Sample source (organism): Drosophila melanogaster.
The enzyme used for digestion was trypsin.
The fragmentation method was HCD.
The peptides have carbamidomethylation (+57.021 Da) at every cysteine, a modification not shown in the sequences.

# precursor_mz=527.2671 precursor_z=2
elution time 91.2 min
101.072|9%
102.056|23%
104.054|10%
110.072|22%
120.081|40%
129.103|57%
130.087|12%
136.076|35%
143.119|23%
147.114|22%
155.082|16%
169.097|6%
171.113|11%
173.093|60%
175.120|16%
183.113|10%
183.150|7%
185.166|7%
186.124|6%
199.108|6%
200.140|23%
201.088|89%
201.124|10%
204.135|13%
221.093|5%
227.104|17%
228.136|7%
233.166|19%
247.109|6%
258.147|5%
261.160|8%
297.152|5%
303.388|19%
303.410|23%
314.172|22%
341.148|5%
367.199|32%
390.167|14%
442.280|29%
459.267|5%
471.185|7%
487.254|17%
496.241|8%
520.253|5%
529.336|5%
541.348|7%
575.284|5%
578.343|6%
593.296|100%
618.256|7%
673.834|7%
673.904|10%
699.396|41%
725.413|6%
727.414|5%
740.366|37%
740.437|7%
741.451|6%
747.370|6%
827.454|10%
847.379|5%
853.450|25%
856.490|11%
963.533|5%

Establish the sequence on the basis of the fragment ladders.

Precursor at m/z 527.2671 and 2+, hence neutral mass 1052.520 Da.

y-ion ladder, read starting at the C-terminus, from H2O plus a proton (19.018):
y1 147.114: +128.096 = K
y2 204.135: +57.021 = G
y3 367.199: +163.064 = Y
y4 496.241: +129.042 = E
y5 593.296: +97.055 = P
y6 740.366: +147.070 = F
y7 853.450: +113.084 = L/I
The last y ion falls 200.08 short of MH+, which corresponds to possibly A + E

b ions: N-terminus first, starting mass one proton (1.007):
b2 201.088: +200.081 = possibly A + E
b3 314.172: +113.084 = L/I

Putting the steps together: {200.081}LFPEYGK. This is not a full sequence. L stands for leucine or isoleucine, which have the same mass.

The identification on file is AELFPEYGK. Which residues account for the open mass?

The gap of 200.081 is AE, calculated 200.080.
Whole peptide: calculated 1052.518 Da, measured 1052.520.

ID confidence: 99%
Labelled peaks: [(102.056, "imm E"), (120.081, "imm F"), (129.103, "y1-H2O"), (130.087, "y1-NH3"), (136.076, "imm Y"), (147.114, "y1"), (173.093, "a2"), (186.124, "y2-H2O"), (199.108, "internal-PE-CO"), (201.088, "b2"), (204.135, "y2"), (221.093, "internal-YG"), (227.104, "internal-PE"), (233.166, "internal-LF-CO"), (261.160, "internal-LF"), (297.152, "y5 2+"), (314.172, "b3"), (367.199, "y3"), (390.167, "internal-PEY"), (487.254, "internal-ELFP"), (496.241, "y4"), (575.284, "y5-H2O"), (593.296, "y5"), (740.366, "y6"), (853.450, "y7")]